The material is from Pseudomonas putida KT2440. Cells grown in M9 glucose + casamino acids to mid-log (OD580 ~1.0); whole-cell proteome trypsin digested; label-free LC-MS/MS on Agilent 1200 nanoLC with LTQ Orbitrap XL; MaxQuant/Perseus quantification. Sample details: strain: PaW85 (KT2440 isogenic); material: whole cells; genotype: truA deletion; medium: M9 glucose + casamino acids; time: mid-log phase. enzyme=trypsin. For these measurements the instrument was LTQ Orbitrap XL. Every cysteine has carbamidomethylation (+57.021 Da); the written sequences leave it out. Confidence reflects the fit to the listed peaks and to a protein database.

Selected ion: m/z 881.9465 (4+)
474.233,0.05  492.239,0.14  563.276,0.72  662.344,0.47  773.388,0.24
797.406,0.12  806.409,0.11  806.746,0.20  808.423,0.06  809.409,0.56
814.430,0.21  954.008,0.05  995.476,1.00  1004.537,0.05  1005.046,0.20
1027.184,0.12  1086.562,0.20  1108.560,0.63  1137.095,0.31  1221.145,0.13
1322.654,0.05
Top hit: IAFDPQHTPPRELSKDEIQDVIDAFVASTER (probable, 90%)
Modified residues: none | Monoisotopic mass: 3523.7583 Da | Mass error: -0.4 ppm | Intensity explained: 64% | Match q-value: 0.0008 | Taxon: Pseudomonas putida | Stretches of unproven order: I1-Q19, D23-F25, S28-R31
Peak identities:
- 995.476: y9
- 563.276: y5
- 1108.560: y10
- 662.344: y6
- 773.388: b20³⁺
- 806.746: b21³⁺ 13C
- 492.239: y4
- 806.409: b21³⁺
- 1322.654: y12
- 474.233: y4-H2O